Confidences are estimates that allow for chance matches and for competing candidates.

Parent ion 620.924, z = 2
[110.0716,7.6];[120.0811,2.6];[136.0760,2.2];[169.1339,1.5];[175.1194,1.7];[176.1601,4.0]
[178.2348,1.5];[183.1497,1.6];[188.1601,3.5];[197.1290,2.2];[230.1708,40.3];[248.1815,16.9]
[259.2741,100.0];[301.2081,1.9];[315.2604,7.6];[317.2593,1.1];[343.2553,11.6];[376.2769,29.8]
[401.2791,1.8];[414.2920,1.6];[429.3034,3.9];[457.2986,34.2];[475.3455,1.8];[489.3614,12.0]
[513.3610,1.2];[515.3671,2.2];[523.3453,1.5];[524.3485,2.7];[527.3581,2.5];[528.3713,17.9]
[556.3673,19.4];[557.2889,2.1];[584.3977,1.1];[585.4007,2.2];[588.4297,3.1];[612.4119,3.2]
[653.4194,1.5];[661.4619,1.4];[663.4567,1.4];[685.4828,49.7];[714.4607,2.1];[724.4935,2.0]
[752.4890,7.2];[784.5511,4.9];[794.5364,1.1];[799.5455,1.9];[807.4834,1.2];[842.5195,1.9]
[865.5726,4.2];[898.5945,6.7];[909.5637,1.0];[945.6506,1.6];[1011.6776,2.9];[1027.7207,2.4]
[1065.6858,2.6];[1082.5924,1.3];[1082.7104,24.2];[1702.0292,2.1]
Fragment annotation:
y_1 +K[TMT6plex] 376.2769
y_2 +I 489.3614
y_3 +V 588.4297
y_4 +P 685.4828
y_5 +V 784.5511
y_6 +N 898.5945
b_1 +[TMT6plex]-L 343.2553
b_2 +N 457.2986
b_3 +V 556.3673
b_4 +P 653.4194
b_5 +V 752.4890
b_6 +I 865.5726
a_1 315.2604
a_2 429.3034
a_3 528.3713
a_5 724.4935
p-NH3 2+ 612.4119
internal VP-CO 169.1339
internal VP 197.1290
whole tag 230.1708
Best candidate: [TMT6plex]-LNVPVIK[TMT6plex] (very high, 99%)
Modified residues: a TMT 6/10/11-plex tag on the N-terminus and a TMT 6/10/11-plex tag on K7 | Elemental formula: C53[13C]8H107N11[15N]2O13 | Monoisotopic mass: 1239.8320 Da | Intensity explained: 55% | Bond coverage: 6 of 6 | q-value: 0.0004 | Protein's organism: Bacillus subtilis

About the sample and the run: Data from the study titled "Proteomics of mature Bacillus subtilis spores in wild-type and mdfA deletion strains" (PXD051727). Sample from Bacillus subtilis PY79. Conditions of this sample: strain: PY79; material: mature spores; extract: high pH reversed-phase peptide fraction; fraction: 7. The digestion used trypsin. The mass spectrometer was Orbitrap Fusion.